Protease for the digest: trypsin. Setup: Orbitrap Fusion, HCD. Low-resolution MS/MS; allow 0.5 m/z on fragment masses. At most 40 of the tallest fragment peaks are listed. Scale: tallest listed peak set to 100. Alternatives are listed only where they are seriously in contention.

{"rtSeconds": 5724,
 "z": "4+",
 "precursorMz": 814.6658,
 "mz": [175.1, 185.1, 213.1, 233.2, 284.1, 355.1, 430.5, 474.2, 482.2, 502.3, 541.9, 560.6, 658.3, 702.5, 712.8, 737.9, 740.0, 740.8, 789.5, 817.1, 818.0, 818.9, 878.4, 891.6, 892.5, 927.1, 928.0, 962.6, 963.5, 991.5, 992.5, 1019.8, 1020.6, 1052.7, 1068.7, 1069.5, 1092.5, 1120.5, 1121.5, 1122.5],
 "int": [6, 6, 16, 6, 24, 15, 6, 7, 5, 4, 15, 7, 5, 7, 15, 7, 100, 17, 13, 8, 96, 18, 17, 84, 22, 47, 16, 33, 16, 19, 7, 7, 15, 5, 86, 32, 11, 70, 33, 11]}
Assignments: -
Candidates, best first: unassigned
Measured neutral mass: 3254.634 Da